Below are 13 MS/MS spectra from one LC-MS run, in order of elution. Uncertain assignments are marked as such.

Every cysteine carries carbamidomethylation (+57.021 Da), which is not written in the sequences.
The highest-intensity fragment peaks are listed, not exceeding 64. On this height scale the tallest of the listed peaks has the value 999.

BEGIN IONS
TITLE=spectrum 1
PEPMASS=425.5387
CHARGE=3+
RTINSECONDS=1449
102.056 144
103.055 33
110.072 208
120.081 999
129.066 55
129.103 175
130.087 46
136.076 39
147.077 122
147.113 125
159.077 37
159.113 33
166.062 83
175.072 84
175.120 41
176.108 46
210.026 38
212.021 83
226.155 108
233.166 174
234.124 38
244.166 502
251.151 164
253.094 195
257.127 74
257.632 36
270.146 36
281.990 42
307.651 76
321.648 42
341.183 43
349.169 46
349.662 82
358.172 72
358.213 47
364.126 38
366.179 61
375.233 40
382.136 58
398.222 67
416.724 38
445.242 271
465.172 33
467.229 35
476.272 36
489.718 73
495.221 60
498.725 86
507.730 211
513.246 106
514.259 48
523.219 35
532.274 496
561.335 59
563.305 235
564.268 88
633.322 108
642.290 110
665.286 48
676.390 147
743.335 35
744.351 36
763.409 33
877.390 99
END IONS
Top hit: FIHDQ(+0.98)TSSNPK [99%]
Marked peaks:
y1: 147.113
y2: 244.166
y3: 358.213
y4: 445.242
y5: 532.274
y6: 633.322
y8: 877.390
y9^2+: 507.730
y10^2+: 564.268
b3: 398.222
b4: 513.246
b4^2+: 257.127
b5: 642.290
b5^2+: 321.648
b6: 743.335
y1-H2O: 129.103
y1-NH3: 130.087
y2-H2O: 226.155
y3-NH3: 341.183
y5-H2O: 514.259
y5-H2O^2+: 257.632
y7-H2O: 744.351
y9-H2O^2+: 498.725
a2: 233.166
internal SS-CO: 147.077
internal SS: 175.072
internal IH: 251.151
internal HD: 253.094
internal IHD: 366.179
internal HDQ(+0.98): 382.136
internal IHDQ(+0.98): 495.221
immonium H: 110.072
immonium F: 120.081

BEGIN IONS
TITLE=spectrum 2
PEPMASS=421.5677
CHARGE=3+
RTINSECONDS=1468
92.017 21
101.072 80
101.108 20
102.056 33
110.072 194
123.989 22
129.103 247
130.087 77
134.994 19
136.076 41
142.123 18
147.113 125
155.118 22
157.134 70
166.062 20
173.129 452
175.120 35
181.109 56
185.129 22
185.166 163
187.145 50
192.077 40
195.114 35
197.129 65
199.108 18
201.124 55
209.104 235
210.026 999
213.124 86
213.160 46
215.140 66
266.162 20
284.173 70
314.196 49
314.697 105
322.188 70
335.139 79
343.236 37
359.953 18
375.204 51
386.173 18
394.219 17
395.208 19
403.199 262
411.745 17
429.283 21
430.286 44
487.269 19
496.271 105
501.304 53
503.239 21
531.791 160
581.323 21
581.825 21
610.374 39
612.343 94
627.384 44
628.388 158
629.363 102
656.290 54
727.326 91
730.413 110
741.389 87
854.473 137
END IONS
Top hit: TVAHIQ(+0.98)TVQHK [98%]
Marked peaks:
y1: 147.113
y2: 284.173
y5: 612.343
y6: 741.389
y7: 854.473
y8^2+: 496.271
y9^2+: 531.791
y10^2+: 581.323
b2: 201.124
y1-H2O: 129.103
y1-NH3: 130.087
y2-H2O: 266.162
y3-H2O: 394.219
y3-NH3: 395.208
y8-H2O^2+: 487.269
a2: 173.129
internal AHI: 322.188
immonium Q: 101.072
immonium K: 101.108
immonium H: 110.072
y10^2+ M+1: 581.825

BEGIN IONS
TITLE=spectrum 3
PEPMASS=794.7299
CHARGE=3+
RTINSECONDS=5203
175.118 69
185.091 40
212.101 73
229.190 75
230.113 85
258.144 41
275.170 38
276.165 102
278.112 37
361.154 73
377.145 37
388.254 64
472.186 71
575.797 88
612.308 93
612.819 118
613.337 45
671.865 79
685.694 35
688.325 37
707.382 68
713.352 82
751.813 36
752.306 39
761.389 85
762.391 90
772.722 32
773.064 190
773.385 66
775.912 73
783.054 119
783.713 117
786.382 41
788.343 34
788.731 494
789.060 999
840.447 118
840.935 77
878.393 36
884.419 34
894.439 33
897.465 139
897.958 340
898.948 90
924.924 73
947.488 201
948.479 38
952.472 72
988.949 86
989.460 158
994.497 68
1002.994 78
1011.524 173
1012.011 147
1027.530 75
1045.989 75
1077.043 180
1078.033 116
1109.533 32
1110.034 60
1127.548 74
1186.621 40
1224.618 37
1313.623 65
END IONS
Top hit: QTMQVDEHARPQTTLEQ(+0.98)LQK [50%] / QTMQVDEHARPQ(+0.98)TTLEQLQK [45%]
Marked peaks, assuming the first:
y2: 275.170
y3: 388.254
y10: 1186.621
y11^2+: 671.865
y12^2+: 707.382
y13^2+: 775.912
y14^2+: 840.447
y15^2+: 897.958
y16^2+: 947.488
y17^2+: 1011.524
y18^2+: 1077.043
y19^2+: 1127.548
b2: 230.113
b3: 361.154
y2-NH3: 258.144
y17-NH3^2+: 1002.994
b2-H2O: 212.101
b4-NH3: 472.186
b16-NH3^2+: 924.924
b17-H2O^2+: 988.949
b17-NH3^2+: 989.460
b18-NH3^2+: 1045.989
b19-H2O^2+: 1109.533
b19-NH3^2+: 1110.034
parent-H2O^3+: 788.731
parent-NH3^3+: 789.060

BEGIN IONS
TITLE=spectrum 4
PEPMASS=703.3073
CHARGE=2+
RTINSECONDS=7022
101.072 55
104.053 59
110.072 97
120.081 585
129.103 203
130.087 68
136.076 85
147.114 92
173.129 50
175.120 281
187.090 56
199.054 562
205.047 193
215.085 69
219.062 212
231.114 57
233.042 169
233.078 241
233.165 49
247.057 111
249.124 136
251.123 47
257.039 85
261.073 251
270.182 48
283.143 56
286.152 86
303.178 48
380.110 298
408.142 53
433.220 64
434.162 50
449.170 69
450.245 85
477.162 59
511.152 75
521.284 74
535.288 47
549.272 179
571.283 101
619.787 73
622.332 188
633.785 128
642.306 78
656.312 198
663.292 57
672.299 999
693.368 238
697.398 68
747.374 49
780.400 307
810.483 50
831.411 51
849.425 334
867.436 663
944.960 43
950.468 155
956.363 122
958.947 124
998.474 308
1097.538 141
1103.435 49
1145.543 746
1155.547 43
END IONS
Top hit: no reliable match

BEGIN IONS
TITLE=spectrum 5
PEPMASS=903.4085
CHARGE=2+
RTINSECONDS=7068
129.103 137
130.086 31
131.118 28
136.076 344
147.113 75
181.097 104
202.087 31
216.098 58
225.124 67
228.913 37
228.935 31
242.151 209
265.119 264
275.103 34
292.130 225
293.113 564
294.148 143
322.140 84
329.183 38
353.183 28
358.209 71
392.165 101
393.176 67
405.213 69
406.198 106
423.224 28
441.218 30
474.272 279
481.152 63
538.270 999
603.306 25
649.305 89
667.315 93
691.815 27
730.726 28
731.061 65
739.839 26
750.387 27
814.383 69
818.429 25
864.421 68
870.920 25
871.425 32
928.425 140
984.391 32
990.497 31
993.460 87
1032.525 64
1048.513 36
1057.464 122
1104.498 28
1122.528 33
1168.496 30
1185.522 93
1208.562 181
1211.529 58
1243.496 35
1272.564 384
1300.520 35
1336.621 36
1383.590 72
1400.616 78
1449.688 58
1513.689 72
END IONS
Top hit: YQ(+0.98)LQSQENFEPFM(+15.99)K [95%]
Marked peaks:
y1: 147.113
y2: 294.148
y3: 441.218
y4: 538.270
y5: 667.315
y6: 814.383
y7: 928.425
y8: 1057.464
y9: 1185.522
y10: 1272.564
y11: 1400.616
y12: 1513.689
b2: 293.113
b3: 406.198
y1-H2O: 129.103
y1-NH3: 130.086
y4-CH4SO: 474.272
y5-H2O: 649.305
y6-CH4SO: 750.387
y7-CH4SO: 864.421
y9-NH3: 1168.496
y10-CH4SO: 1208.562
y11-CH4SO: 1336.621
y11-NH3: 1383.590
y11-H2O^2+: 691.815
b2-H2O: 275.103
a2: 265.119
internal QS: 216.098
internal LQ: 242.151
internal LQS: 329.183
internal PFM(+15.99): 392.165
immonium Y: 136.076

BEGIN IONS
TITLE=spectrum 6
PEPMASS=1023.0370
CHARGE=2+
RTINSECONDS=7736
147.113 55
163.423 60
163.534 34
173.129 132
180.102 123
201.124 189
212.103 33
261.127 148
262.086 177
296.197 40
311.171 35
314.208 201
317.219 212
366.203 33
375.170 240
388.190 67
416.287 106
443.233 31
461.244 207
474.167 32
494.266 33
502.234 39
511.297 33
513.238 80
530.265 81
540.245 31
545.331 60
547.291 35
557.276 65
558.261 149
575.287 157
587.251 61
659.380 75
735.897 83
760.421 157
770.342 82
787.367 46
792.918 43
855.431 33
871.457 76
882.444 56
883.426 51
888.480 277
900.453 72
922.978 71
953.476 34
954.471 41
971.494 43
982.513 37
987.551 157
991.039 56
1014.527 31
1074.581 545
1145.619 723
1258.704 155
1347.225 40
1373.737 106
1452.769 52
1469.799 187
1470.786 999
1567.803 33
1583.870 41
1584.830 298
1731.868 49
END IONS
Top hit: TVLM(+15.99)NPN(+0.98)IASVQTNEVGLK [99%]
Marked peaks:
y1: 147.113
y3: 317.219
y4: 416.287
y5: 545.331
y6: 659.380
y7: 760.421
y8: 888.480
y9: 987.551
y10: 1074.581
y11: 1145.619
y12: 1258.704
y13: 1373.737
y14: 1470.786
y14^2+: 735.897
y15: 1584.830
y15^2+: 792.918
y16: 1731.868
y17^2+: 922.978
b2: 201.124
b3: 314.208
b4: 461.244
b5: 575.287
b7: 787.367
b8: 900.453
b9: 971.494
y8-NH3: 871.457
y14-H2O: 1452.769
y15-NH3: 1567.803
b3-H2O: 296.197
b4-H2O: 443.233
b5-H2O: 557.276
b5-NH3: 558.261
b7-NH3: 770.342
b8-H2O: 882.444
b8-NH3: 883.426
b9-H2O: 953.476
b9-NH3: 954.471
a2: 173.129
a5: 547.291
parent-CH4SO^2+: 991.039
parent-NH3^2+: 1014.527
internal NP: 212.103
internal LM(+15.99): 261.127
internal M(+15.99)N: 262.086
internal LM(+15.99)N: 375.170
internal M(+15.99)NPN(+0.98): 474.167

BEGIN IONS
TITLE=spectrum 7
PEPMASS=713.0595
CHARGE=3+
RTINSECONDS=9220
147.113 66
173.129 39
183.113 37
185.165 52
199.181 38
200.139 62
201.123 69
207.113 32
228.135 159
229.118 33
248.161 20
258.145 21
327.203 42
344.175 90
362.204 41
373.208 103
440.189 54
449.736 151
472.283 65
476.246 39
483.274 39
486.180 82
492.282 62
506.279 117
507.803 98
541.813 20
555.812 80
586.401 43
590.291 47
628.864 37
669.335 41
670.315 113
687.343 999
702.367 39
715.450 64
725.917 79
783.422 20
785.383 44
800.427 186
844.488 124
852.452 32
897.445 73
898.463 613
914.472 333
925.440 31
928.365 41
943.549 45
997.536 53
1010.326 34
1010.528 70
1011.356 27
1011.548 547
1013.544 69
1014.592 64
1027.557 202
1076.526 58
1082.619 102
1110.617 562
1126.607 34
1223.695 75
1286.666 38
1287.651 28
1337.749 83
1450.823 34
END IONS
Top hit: LIRDGS(+27.99)IDLVINLPNNNTK [45%] / (+27.99)-LIRDGSIDLVINLPNNNTK [25%]
Marked peaks, assuming the first:
y1: 147.113
y2: 248.161
y3: 362.204
y4: 476.246
y5: 590.291
y6: 687.343
y6^2+: 344.175
y7: 800.427
y8: 914.472
y9: 1027.557
b8: 898.463
b8^2+: 449.736
b9: 1011.548
b9^2+: 506.279
b10: 1110.617
b10^2+: 555.812
b11: 1223.695
b12: 1337.749
b13: 1450.823
b13^2+: 725.917
y6-H2O: 669.335
y6-NH3: 670.315
y8-NH3: 897.445
y9-NH3: 1010.528
a2: 199.181
a10: 1082.619
internal IN-CO: 200.139
internal S(+27.99)I-CO: 201.123
internal IN: 228.135
internal S(+27.99)I: 229.118
internal VIN: 327.203
internal PNNN: 440.189

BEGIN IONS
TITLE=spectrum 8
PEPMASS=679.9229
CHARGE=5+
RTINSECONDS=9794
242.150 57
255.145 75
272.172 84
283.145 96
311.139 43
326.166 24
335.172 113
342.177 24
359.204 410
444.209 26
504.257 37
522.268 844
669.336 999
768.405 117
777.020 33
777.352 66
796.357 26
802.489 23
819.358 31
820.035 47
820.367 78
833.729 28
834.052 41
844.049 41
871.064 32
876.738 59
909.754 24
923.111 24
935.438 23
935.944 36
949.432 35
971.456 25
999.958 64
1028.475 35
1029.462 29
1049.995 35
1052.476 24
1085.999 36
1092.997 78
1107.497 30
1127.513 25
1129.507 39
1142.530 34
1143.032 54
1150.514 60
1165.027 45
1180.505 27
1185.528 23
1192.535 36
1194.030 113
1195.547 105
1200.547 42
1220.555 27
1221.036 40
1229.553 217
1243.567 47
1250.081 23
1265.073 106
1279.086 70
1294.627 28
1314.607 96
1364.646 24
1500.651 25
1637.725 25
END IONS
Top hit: VAASDW(+31.99)TFLHCLPRKPEEVDDEVFYSPR [35%]
Marked peaks:
y2: 272.172
y3: 359.204
y4: 522.268
y5: 669.336
y5^2+: 335.172
y6: 768.405
b3: 242.150
b5: 444.209
b21^2+: 1250.081
b21^3+: 833.729
b22^2+: 1314.607
b22^3+: 876.738
y2-NH3: 255.145
y3-NH3: 342.177
y4-H2O: 504.257
y5-H2O^2+: 326.166
b10-H2O: 1142.530
internal FY-CO: 283.145
internal FY: 311.139

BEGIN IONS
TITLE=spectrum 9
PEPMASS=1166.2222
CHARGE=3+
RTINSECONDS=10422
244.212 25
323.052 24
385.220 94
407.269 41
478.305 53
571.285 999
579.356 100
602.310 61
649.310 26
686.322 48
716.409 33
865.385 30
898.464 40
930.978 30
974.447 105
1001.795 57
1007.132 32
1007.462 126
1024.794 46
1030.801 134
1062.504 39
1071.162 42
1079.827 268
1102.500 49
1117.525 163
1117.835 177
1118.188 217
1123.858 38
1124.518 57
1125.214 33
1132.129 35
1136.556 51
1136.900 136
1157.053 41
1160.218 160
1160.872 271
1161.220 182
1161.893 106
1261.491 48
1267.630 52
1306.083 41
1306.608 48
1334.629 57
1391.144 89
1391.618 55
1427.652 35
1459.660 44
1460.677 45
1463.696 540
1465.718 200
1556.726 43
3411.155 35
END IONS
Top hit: LRDADPILRCEM(+31.99)ASTGEVACFGEGIHTAFLK [35%]
Marked peaks:
y3: 407.269
y4: 478.305
y5: 579.356
y6: 716.409
y26^2+: 1463.696
y28^2+: 1556.726
b3: 385.220
b5: 571.285
b17^2+: 974.447
b23^2+: 1306.083
b25^2+: 1391.144
b26^2+: 1459.660
parent-H2O^3+: 1160.218

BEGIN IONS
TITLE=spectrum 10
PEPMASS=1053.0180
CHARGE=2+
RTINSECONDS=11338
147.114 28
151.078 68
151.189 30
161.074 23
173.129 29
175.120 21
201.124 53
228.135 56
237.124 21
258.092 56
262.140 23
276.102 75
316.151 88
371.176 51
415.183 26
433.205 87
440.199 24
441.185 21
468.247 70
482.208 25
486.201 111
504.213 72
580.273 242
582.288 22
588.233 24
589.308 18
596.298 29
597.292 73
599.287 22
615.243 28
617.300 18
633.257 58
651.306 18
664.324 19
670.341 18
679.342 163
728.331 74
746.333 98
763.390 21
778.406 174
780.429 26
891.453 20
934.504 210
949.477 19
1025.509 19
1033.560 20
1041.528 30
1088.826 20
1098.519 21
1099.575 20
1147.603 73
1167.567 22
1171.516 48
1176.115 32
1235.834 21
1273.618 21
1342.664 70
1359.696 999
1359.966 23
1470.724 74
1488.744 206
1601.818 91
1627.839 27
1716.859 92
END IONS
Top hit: GMSLN(+0.98)LEPDNVGVVVFGNDK [99%]
Marked peaks:
y1: 147.114
y2: 262.140
y4: 433.205
y5: 580.273
y6: 679.342
y7: 778.406
y9: 934.504
y10: 1033.560
y11: 1147.603
y13: 1359.696
y14: 1488.744
y15: 1601.818
y16: 1716.859
b3: 276.102
b5: 504.213
b6: 617.300
b7: 746.333
b11: 1171.516
y13-NH3: 1342.664
y14-H2O: 1470.724
b3-H2O: 258.092
b4-H2O: 371.176
b5-H2O: 486.201
b6-H2O: 599.287
b7-H2O: 728.331
a2: 161.074
internal SL-CO: 173.129
internal SL: 201.124
internal SLN(+0.98): 316.151
internal PDNVGV: 582.288

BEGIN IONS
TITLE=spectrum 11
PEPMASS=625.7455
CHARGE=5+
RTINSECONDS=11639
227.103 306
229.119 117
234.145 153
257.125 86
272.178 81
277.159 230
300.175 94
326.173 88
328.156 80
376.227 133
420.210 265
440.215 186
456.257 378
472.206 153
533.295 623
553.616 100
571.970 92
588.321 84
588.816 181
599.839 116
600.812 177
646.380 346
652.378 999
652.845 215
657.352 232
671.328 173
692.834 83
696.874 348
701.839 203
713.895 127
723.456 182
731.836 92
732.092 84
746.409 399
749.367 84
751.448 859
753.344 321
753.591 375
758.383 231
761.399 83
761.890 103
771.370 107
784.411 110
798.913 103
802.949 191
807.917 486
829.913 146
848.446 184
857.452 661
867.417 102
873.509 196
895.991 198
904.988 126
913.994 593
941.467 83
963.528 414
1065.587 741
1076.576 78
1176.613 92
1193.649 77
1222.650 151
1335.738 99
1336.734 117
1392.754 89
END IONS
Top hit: EIVEHLSERGHDIVVLVPEVNLLLGESK selected as M+1 [90%]
Marked peaks:
y2: 234.145
y4: 420.210
y5: 533.295
y6: 646.380
y8: 873.509
y11^2+: 599.839
b12^2+: 701.839
b13^2+: 758.383
b14^2+: 807.917
b15^2+: 857.452
b15^3+: 571.970
b16^2+: 913.994
b17^2+: 963.528
b19^2+: 1076.576
y22-NH3^2+: 1193.649
b12-H2O^2+: 692.834
b14-H2O^2+: 798.913
b15-H2O^2+: 848.446
b16-H2O^2+: 904.988
internal VPE: 326.173
internal PEVN: 440.215

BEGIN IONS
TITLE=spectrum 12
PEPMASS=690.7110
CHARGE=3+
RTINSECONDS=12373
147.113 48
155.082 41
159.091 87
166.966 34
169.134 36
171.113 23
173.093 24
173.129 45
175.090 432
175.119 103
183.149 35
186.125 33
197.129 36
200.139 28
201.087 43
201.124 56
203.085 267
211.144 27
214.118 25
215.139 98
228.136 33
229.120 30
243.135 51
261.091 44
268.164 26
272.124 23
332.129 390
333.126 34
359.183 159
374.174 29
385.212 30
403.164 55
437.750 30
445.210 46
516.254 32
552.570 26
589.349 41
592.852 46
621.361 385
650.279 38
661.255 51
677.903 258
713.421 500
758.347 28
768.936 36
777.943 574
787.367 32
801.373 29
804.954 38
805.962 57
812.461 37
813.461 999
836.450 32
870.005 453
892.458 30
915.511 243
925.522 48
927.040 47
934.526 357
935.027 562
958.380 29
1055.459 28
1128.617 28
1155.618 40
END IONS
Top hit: AMEIAEALGRIPQTVLW(+15.99)R [70%]
Marked peaks:
y1: 175.119
y4: 589.349
y7: 915.511
y9^2+: 592.852
y10^2+: 621.361
y11^2+: 677.903
y12^2+: 713.421
y13^2+: 777.943
y14^2+: 813.461
y15^2+: 870.005
y16^2+: 934.526
b2: 203.085
b3: 332.129
b4: 445.210
b5: 516.254
b11: 1155.618
y2-H2O: 359.183
y13-H2O^2+: 768.936
y14-NH3^2+: 804.954
y16-H2O^2+: 925.522
a2: 175.090
internal LG: 171.113
internal AE-CO: 173.093
internal TV-CO: 173.129
internal IP-CO: 183.149
internal AE: 201.087
internal TV: 201.124
internal IP: 211.144
internal EI-CO: 215.139
internal EI: 243.135
internal ME: 261.091
internal AEA: 272.124
internal MEI: 374.174
immonium W: 159.091
y16^2+ M+1: 935.027

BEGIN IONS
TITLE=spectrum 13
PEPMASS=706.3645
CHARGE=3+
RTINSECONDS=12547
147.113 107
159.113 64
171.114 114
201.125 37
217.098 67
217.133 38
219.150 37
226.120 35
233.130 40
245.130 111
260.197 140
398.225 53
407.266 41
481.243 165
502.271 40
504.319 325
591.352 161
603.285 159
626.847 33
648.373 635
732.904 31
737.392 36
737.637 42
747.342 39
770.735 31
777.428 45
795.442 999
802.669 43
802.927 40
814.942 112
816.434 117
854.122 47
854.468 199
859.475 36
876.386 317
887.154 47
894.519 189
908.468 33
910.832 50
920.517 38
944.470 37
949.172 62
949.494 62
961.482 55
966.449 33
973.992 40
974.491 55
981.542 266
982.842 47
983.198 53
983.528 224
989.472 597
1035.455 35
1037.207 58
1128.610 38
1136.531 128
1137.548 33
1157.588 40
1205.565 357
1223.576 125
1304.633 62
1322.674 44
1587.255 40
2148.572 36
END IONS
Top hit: AVIGDHGD(-18.01)EIFSVFGSPFLK [40%] / AVIGD(-18.01)HGDEIFSVFGSPFLK [40%]
Marked peaks, assuming the first:
y1: 147.113
y2: 260.197
y3: 407.266
y4: 504.319
y5: 591.352
y6: 648.373
y7: 795.442
y7^2+: 398.225
y8: 894.519
y9: 981.542
y10: 1128.610
y18^2+: 973.992
b2: 171.114
b8: 747.342
b9: 876.386
b10: 989.472
b11: 1136.531
b12: 1223.576
y7-H2O: 777.428
b12-H2O: 1205.565
b12-H2O^2+: 603.285
b13-H2O: 1304.633
a10: 961.482
internal PF-CO: 217.133
internal PF: 245.130
internal FSVF: 481.243
y18^2+ M+1: 974.491

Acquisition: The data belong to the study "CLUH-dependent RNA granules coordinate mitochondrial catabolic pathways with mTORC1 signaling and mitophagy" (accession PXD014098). Species of origin: Mus musculus. The study asks how the mRNA-binding protein CLUH organises mitochondrial metabolism in liver cells in response to nutrients. Label-free proteomics compared primary hepatocytes from liver-specific Cluh knockout mice and wild-type littermates, under basal glucose-rich medium and after 2 h of HBSS starvation. Digestion protease: trypsin. The mass spectrometer used was Q Exactive, with HCD as the fragmentation method.